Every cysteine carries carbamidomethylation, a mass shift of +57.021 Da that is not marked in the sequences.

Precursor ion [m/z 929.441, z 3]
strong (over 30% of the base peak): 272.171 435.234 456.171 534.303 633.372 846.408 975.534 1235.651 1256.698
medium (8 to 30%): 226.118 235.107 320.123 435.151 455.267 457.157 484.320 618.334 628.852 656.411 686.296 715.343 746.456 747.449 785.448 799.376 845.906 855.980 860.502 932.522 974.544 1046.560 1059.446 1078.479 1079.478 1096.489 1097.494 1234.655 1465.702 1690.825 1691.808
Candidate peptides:
#1 DFGDLSFTNVPQDDPYN[Deamidated]NLVVYPR, 85%
Chemical formula: C126H180N30O42
Theoretical neutral mass: 2785.2871 Da
Matched intensity: 59%
Cleavages seen: 12 of 23
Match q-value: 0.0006
Protein match: Arginase-2, mitochondrial (Arg2, O08691)
Location: 67-90
Organism: Mus musculus
Neutral mass: 2785.301 Da
Assigned peaks: PQ internal (226.118), a2 (235.107), y2 (272.171), b3 (320.123), b4 (435.151), y3 (435.234), PQDD internal (456.171), y4 (534.303), y10++ (618.334), y5 (633.372), y6 (746.456), y14++ (845.906), y14++ isotope (846.408), y7 (860.502), y8 (975.534), b10-H2O (1078.479), b10-NH3 (1079.478), b10 (1096.489), b10 isotope (1097.494), y10 (1235.651), y12 (1465.702), y14 (1690.825)

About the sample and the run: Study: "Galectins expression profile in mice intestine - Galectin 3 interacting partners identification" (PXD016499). Species sampled: Mus musculus. The sample: strain: C57BL/6; material: jejunum enterocytes. The sample was digested using trypsin. Dissociation method: HCD.